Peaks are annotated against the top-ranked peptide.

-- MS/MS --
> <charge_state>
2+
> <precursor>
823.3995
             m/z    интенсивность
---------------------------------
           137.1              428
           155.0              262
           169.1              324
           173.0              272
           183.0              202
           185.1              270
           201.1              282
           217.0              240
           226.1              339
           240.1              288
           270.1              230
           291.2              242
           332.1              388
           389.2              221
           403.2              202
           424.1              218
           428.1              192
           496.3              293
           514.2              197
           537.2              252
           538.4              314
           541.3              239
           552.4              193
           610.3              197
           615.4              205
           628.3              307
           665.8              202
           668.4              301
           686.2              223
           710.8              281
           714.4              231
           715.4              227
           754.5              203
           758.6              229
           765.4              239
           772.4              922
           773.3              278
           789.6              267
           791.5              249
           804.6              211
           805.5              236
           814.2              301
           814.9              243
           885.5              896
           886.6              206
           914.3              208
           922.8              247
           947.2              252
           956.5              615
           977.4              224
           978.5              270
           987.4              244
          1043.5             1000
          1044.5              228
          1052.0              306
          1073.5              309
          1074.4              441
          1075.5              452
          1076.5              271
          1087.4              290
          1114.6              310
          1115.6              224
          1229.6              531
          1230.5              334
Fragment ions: 155.0 = y1, 291.2 = y2, 541.3 = y4, 628.3 = y5, 772.4 = y7, 885.5 = y8, 956.5 = y9, 1043.5 = y10, 1114.6 = y11, 1229.6 = y12, 615.4 = y12(2+), 201.1 = b2, 137.1 = y1-18, 754.5 = y7-18, 183.0 = b2-18, 270.1 = b3-18, 514.2 = b5-18, 1087.4 = b12-18, 173.0 = a2, 389.2 = a4, 814.2 = prec-18(2+), 773.3 = y7 iso1, 886.6 = y8 iso1, 1044.5 = y10 iso1, 1115.6 = y11 iso1, 1230.5 = y12 iso1
Candidate: EASEDASALGSSSYK[+8.0142]K[+8.0142], 0.99
Mods: a heavy SILAC label on K15 and a heavy SILAC label on K16; Precursor mass error: +1.9 ppm; Share of listed intensity explained: 48%; Bond coverage: 11 of 15; From protein: Probable RNA-binding protein 19 (RBM19, Q9Y4C8); Protein's organism: Homo sapiens; Observed mass: 1644.784 Da; Order taken from the database: E1-A2, S3-E4, G10-S11, S13-Y14

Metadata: Species sampled: Homo sapiens. MS/MS acquired on Orbitrap Fusion. Expect fragment mass errors of up to 0.5 m/z.